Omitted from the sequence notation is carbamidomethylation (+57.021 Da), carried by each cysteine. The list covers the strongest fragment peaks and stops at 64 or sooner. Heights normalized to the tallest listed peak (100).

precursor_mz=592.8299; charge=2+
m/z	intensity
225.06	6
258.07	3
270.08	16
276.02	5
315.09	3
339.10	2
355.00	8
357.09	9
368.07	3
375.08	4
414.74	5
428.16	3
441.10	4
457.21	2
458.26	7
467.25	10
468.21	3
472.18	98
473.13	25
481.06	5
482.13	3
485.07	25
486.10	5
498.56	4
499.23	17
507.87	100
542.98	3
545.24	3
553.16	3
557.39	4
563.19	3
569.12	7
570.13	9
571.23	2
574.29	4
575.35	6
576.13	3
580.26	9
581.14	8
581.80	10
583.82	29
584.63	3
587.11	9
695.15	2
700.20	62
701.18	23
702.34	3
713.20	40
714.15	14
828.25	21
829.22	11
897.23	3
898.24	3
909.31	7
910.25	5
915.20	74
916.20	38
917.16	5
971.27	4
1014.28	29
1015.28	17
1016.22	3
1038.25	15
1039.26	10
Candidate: AVVSQLDPVEK (0.99)
Precursor mass error: +0.3 ppm
Intensity explained: 86%
Bond coverage: 9 of 10
Precursor neutral mass: 1183.645 Da
Stretches of unproven order: A1-V2
Peak identities: 276.02 [y2 +EK]; 375.08 [y3 +V]; 472.18 [y4 +P]; 587.11 [y5 +D]; 700.20 [y6 +L]; 828.25 [y7 +Q]; 414.74 [y7^2]; 915.20 [y8 +S]; 458.26 [y8^2]; 1014.28 [y9 +V]; 507.87 [y9^2]; 270.08 [b3 +AVV]; 357.09 [b4 +S]; 485.07 [b5 +Q]; 713.20 [b7 +LD]; 909.31 [b9 +PV]; 1038.25 [b10 +E]; 258.07 [y2-H2O]; 569.12 [y5-H2O]; 897.23 [y8-H2O]; 898.24 [y8-NH3]; 339.10 [b4-H2O]; 467.25 [b5-H2O]; 580.26 [b6-H2O]; 695.15 [b7-H2O]; 570.13 [y5-NH3 or a6]; 583.82 [prec-H2O^2]; 473.13 [y4 isotope]; 486.10 [b5 isotope]; 701.18 [y6 isotope]; 714.15 [b7 isotope]; 829.22 [y7 isotope]; 910.25 [b9 isotope]; 916.20 [y8 isotope]; 1015.28 [y9 isotope]; 1039.26 [b10 isotope]

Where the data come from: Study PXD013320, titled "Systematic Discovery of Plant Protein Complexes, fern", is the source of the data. The sample was sourced from Ceratopteris richardii. Conditions of this sample: run type: fraction series; material: frond extract; extract: native extract, size exclusion chromatography. Enzymatic digestion was performed using trypsin. Run on Orbitrap Fusion. Fragments were measured at unit resolution, so match them within 0.5 m/z.